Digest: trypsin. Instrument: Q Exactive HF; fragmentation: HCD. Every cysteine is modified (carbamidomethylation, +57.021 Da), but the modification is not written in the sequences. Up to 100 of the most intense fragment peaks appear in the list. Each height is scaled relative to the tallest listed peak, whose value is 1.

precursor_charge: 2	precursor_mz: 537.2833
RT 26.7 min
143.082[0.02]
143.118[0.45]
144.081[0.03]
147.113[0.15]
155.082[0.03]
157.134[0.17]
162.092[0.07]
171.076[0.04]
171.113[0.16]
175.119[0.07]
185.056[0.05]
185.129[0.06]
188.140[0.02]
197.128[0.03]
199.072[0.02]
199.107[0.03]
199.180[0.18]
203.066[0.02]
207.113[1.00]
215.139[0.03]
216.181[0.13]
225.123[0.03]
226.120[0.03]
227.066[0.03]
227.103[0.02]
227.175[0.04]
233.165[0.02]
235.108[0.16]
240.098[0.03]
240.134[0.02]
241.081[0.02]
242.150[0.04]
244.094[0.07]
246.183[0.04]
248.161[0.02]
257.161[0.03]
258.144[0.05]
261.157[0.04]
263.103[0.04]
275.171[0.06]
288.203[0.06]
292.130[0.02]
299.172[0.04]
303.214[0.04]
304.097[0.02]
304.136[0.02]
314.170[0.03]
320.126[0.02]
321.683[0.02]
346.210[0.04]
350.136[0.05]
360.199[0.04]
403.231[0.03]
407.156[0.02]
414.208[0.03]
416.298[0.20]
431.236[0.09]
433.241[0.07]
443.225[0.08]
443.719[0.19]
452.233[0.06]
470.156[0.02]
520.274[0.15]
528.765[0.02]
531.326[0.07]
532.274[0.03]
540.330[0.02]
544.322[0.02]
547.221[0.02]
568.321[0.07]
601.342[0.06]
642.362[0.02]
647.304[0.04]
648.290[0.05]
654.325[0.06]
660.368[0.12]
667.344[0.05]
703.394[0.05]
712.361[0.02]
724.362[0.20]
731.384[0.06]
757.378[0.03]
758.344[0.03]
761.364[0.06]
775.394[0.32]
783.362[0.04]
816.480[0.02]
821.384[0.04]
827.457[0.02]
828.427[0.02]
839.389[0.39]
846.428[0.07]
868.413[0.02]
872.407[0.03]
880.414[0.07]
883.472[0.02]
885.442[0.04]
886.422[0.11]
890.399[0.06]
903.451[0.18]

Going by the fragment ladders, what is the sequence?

For precursor m/z 537.2833 and charge 2+: neutral mass 1072.552 Da.

y series, C-terminal end first, starting from the mass of water plus a proton (19.018):
y1 147.113: +128.095 = K
y2 303.214: +156.101 = R
y3 416.298: +113.084 = L/I
y4 531.326: +115.028 = D
y5 660.368: +129.042 = E
y6 775.394: +115.026 = D
y7 903.451: +128.057 = Q
Taking the last y ion from MH+ leaves 170.11 = possibly A + V, or G + L/I

The b-ion series, read from the N-terminus, with a start of 1.007 (one proton):
b2 171.113: +170.106 = possibly A + V, or G + L/I
b3 299.172: +128.059 = Q

Putting the steps together: [gap 170.106]QDEDLRK. This is not a full sequence. L = Leu or Ile.

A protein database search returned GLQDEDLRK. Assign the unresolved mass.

- GL: calculated 170.106, observed 170.106
Peptide mass: 1072.551 Da (calculated).

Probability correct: 0.99
Annotation:
a2 143.12
y6 775.39
y3 416.30
y7-NH3^2 443.72
y7 903.45
b2 171.11
y1 147.11
y5 660.37
y7-NH3 886.42
y7-H2O^2 443.23
y4 531.33
y7^2 452.23
b3 299.17
y2 303.21
y7-H2O 885.44
y6-H2O 757.38
y4-H2O^2 257.16
y5-H2O 642.36
y5-H2O^2 321.68
p-NH3^2 528.77